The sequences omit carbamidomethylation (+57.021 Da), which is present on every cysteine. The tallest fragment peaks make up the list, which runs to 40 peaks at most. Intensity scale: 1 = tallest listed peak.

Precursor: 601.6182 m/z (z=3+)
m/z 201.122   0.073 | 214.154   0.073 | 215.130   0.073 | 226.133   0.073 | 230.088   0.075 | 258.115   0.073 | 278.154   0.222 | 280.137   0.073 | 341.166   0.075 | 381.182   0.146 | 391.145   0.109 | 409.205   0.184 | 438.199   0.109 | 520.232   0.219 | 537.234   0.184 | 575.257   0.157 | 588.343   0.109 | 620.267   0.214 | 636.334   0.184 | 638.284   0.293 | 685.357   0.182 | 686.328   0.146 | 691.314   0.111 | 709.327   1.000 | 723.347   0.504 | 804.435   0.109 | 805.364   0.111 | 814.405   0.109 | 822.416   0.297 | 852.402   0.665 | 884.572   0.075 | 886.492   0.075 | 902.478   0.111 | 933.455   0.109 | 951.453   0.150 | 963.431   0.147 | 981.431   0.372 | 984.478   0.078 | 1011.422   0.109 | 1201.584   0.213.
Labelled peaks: y2 278.154, b3 280.137, b4 381.182, internal-QMM 391.145, y4-17 520.232, b11-18^2 575.257, b6-18 620.267, b6 638.284, b7-18 691.314, b7 709.327, y6 723.347, b8 822.416, y7 852.402, b9-18 933.455, b9 951.453, y8-18 963.431, y8 981.431
Possible identities:
1. AAHTQEALEESVQMMK (99%)
Elemental formula: C74H123N21O27S2

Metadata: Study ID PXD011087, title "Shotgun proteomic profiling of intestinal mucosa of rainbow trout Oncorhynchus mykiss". Sampled organism(s): Oncorhynchus mykiss. Recorded for this sample: material: posterior intestinal mucosa; treatment: mock exposure (sterile tryptic soya broth); time: 3 days post exposure; extract: FASP tryptic digest. Proteins were digested with trypsin. Which instrument? TripleTOF 5600.